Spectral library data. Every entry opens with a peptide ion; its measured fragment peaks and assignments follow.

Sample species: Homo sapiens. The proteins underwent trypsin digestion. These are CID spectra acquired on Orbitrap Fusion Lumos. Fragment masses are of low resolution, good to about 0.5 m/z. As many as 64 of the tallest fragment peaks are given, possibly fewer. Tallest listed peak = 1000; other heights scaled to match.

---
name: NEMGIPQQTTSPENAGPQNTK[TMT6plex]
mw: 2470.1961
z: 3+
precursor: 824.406
masses: [375.2, 376.3, 408.9, 432.1, 437.3, 472.8, 477.4, 500.2, 517.2, 528.2, 545.2, 546.2, 574.3, 586.4, 591.3, 592.3, 634.3, 643.1, 677.8, 686.6, 689.3, 736.7, 737.5, 770.2, 771.3, 778.6, 787.7, 792.9, 799.8, 800.4, 802.5, 807.0, 812.9, 816.2, 851.9, 873.4, 874.3, 898.4, 899.4, 934.3, 946.6, 955.5, 956.4, 960.5, 964.3, 964.9, 1048.8, 1049.5, 1063.4, 1075.6, 1100.4, 1101.5, 1187.4, 1188.5, 1273.7, 1414.5, 1419.7, 1490.6, 1491.7, 1494.7, 1598.7, 1599.6, 1655.6, 1656.6]
heights: [20, 61, 58, 34, 42, 21, 21, 26, 30, 25, 174, 64, 37, 135, 40, 15, 35, 297, 25, 208, 126, 29, 42, 21, 27, 16, 110, 17, 23, 27, 23, 33, 56, 71, 33, 33, 34, 34, 21, 37, 20, 217, 26, 97, 1000, 175, 23, 52, 104, 37, 46, 37, 53, 63, 31, 16, 17, 27, 52, 27, 16, 37, 20, 16]
assignment: ["b3", "y1", "y5(2+)", "b4", "y6(2+)", "y7(2+)", "y2", null, "a5", "b5-NH3", "b5", "b5 isotope", "y3-NH3", null, "y3", "y3 isotope", null, "y10(2+) or b12(2+)", null, "y11(2+)", null, "y12(2+)", null, "b7", null, null, "y13(2+)", null, "b15(2+)", null, null, null, null, null, null, "y6", null, "b8", "b8 isotope", null, null, null, null, null, "y16(2+)", null, null, null, null, null, "b10", "b10 isotope", null, null, null, null, null, null, null, null, "b15", null, "b16", "b16 isotope"]
Certainty: 99%

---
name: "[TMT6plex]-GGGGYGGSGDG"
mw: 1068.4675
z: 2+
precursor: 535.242
masses: [173.0, 191.0, 221.0, 222.0, 223.0, 230.0, 248.0, 260.0, 295.1, 296.1, 297.1, 317.1, 335.1, 368.2, 369.1, 370.1, 371.1, 374.1, 392.1, 397.4, 401.2, 402.3, 403.2, 411.7, 420.1, 431.2, 440.2, 445.1, 447.0, 449.1, 457.1, 458.3, 463.1, 469.1, 471.2, 474.5, 475.1, 488.8, 490.3, 491.3, 492.2, 496.6, 497.7, 499.1, 503.4, 505.1, 506.1, 512.2, 513.9, 514.9, 516.3, 517.2, 519.1, 520.3, 523.2, 525.6, 526.3, 612.2, 621.3, 669.3, 678.3, 735.3, 822.3, 879.4]
heights: [18, 29, 56, 25, 40, 17, 42, 26, 15, 11, 21, 42, 39, 15, 27, 18, 67, 98, 61, 26, 26, 16, 24, 170, 18, 107, 39, 31, 17, 165, 20, 32, 78, 14, 15, 14, 47, 281, 26, 14, 58, 10, 649, 77, 16, 30, 54, 29, 11, 11, 14, 1000, 33, 23, 19, 11, 807, 20, 289, 10, 130, 123, 189, 132]
assignment: [null, "y2", null, null, null, null, "y3", null, null, null, null, "y4-H2O", "y4", null, null, null, null, "y5-H2O", "y5", null, "b3", null, null, null, null, "y6-H2O", "b4-H2O", null, null, "y6", null, "b4", null, null, null, null, null, null, null, null, null, null, null, null, null, null, null, null, null, null, null, null, null, null, null, null, "parent-H2O(2+)", null, "b5", null, "b6", "b7", "b8", "b9"]
Certainty: 99%